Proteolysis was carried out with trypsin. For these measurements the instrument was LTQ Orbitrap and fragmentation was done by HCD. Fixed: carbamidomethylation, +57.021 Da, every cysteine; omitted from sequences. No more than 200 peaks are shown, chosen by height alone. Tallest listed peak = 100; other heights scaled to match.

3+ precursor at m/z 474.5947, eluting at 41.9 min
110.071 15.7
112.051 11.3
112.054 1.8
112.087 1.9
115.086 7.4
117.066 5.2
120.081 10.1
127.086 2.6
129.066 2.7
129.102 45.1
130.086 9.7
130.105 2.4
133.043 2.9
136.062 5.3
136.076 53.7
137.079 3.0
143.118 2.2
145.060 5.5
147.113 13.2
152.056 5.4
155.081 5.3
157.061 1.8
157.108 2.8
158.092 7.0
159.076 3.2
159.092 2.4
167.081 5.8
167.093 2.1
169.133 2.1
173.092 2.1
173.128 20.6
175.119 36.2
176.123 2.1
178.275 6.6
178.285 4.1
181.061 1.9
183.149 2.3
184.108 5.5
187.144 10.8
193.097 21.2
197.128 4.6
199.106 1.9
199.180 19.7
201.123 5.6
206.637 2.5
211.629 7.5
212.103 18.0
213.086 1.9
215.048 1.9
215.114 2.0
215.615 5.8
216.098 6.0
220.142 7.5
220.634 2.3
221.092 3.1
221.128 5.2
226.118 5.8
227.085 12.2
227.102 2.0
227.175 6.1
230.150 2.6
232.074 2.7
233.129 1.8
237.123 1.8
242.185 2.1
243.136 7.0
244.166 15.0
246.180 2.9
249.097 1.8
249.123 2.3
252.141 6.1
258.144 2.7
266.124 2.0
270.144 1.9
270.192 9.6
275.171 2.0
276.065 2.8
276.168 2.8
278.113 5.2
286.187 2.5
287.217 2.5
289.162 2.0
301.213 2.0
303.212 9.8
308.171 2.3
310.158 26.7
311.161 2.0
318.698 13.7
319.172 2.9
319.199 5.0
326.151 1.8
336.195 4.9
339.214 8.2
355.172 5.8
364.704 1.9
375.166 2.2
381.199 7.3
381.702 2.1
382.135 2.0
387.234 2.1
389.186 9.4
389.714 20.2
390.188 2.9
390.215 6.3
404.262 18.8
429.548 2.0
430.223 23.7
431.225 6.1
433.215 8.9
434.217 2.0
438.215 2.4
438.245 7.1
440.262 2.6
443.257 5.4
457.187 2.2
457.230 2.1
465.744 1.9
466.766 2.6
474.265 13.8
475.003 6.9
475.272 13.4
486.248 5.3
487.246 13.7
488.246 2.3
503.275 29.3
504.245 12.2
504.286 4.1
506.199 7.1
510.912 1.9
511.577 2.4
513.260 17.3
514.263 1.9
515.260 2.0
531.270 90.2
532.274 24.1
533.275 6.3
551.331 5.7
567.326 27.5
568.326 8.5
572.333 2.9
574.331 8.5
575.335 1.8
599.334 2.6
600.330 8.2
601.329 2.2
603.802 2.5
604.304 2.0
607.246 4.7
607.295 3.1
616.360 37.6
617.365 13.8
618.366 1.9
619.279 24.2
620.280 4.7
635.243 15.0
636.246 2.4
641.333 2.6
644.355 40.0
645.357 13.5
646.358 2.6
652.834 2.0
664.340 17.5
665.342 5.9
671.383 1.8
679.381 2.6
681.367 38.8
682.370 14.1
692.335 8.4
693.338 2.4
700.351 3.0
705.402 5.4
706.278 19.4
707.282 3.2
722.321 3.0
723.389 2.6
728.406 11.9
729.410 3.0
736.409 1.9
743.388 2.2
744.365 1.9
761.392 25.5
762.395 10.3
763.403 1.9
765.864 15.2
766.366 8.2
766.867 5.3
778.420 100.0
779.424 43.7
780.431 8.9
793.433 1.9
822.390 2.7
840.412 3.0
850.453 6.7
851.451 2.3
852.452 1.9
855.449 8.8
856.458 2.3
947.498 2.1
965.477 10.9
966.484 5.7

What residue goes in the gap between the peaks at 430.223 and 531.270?
Measured gap 101.047 versus residue mass 101.048: a match to threonine (T).

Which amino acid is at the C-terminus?
Arginine (R)

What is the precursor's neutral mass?
1420.762 Da, i.e. (m/z − 1.00728) × 3.

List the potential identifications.
RLCTLPNYTKR, probability 99%

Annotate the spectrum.
112.09 → imm R-NH3
127.09 → b(2)-NH3++
133.04 → imm C(cam)
136.08 → imm Y
137.08 → imm Y M+1
157.11 → y(1)-H2O
158.09 → y(1)-NH3
175.12 → y(1)
176.12 → y(1) M+1
184.11 → int. PN-CO
212.10 → int. PN
215.62 → b(3)++
230.15 → int. TK
270.19 → b(2)
278.11 → int. NY
286.19 → y(2)-NH3
303.21 → y(2)
375.17 → int. LCT
381.20 → y(6)-NH3++
381.70 → y(6)-NH3++ M+1
387.23 → y(3)-NH3
389.71 → y(6)++
390.22 → y(6)++ M+1
404.26 → y(3)
430.22 → b(3)
431.23 → b(3) M+1
488.25 → int. LPNY
503.28 → a(4)
513.26 → b(4)-H2O
514.26 → b(4)-H2O M+1
531.27 → b(4)
532.27 → b(4) M+1
533.28 → b(4) M+2
567.33 → y(4)
568.33 → y(4) M+1
604.30 → int. PNYTK
616.36 → a(5)
617.37 → a(5) M+1
618.37 → a(5) M+2
644.36 → b(5)
645.36 → b(5) M+1
646.36 → b(5) M+2
664.34 → y(5)-NH3
665.34 → y(5)-NH3 M+1
681.37 → y(5)
682.37 → y(5) M+1
723.39 → b(6)-H2O
761.39 → y(6)-NH3
762.40 → y(6)-NH3 M+1
763.40 → y(6)-NH3 M+2
778.42 → y(6)
779.42 → y(6) M+1
780.43 → y(6) M+2
855.45 → b(7)
856.46 → b(7) M+1

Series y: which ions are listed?
y1, y2, y3, y4, y5 and y6.